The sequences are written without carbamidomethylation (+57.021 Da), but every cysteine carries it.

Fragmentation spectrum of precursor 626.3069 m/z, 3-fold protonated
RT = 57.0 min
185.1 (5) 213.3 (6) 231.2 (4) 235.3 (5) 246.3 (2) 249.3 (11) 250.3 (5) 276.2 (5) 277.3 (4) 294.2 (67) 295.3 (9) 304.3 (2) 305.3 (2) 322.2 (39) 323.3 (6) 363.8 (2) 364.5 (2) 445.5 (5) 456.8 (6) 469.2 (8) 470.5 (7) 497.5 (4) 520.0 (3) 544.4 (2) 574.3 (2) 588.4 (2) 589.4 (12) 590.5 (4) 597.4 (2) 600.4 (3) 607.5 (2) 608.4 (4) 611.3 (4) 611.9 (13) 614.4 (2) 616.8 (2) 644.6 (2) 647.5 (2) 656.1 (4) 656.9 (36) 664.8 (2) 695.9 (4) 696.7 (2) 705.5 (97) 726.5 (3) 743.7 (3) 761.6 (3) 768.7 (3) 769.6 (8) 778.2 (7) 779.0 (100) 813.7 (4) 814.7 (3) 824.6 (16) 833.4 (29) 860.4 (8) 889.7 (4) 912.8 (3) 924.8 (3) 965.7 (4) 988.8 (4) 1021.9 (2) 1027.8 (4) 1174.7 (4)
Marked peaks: b4 544.4, b9 1174.7, y6-NH3 833.4
Putative peptide: [Acetyl]-MDRVLRDVFDYSYR - 45%
Observed mass: 1875.899 Da

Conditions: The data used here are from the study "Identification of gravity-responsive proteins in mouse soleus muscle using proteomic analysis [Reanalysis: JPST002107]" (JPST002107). Sample source (organism): Mus musculus. Recorded for this sample: strain: C57BL/6J; material: soleus muscle; treatment: spaceflight. Protease for the digest: trypsin. The mass spectrometer was LTQ Orbitrap Elite. Fragment masses are of low resolution, good to about 0.5 m/z.